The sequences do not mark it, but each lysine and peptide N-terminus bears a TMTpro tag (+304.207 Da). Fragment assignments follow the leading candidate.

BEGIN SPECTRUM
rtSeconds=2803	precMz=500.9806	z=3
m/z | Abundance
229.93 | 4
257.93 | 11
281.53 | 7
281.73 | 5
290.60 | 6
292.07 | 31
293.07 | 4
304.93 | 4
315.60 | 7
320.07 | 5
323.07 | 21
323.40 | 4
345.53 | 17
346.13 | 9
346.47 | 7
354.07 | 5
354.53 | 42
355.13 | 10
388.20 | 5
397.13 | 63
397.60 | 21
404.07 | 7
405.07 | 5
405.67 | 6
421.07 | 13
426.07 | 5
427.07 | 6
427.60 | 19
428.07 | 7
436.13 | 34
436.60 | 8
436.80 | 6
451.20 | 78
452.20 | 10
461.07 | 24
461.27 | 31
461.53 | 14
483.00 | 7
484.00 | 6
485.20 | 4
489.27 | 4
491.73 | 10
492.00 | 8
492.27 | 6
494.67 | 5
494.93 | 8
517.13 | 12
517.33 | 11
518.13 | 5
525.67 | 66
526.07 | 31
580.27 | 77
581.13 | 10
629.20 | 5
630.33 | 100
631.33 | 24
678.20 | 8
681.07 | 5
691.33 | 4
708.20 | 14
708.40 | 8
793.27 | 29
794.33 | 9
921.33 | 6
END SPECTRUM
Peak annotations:
mz,ion
451.20,y1 +K
580.27,y2 +E
708.20,y3 +Q
354.53,y3++
436.13,y4++ +Y
404.07,b1 +V
517.13,b2 +I
630.33,b3 +I
793.27,b4 +Y
397.13,b4++
921.33,b5 +Q
461.27,b5++
525.67,b6++ +E
691.33,y3-NH3
489.27,a2
494.93,precursor-H2O+++
452.20,y1 isotope
581.13,y2 isotope
631.33,b3 isotope
794.33,b4 isotope
Peptide matches:
  VIIYQEK, 0.99
Modified residues: only the fixed ones; Calculated monoisotopic mass: 1499.9209 Da; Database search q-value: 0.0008; Neutral mass: 1499.920 Da

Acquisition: In terms of species, the sample is from Homo sapiens. Conditions of this sample: material: pluripotent stem cell chromatin; extract: anti-PCGF3+5 chromatin immunoprecipitation (RIME). Protease used: trypsin. Instrument: Orbitrap Fusion Lumos, CID. Expect fragment mass errors of up to 0.5 m/z.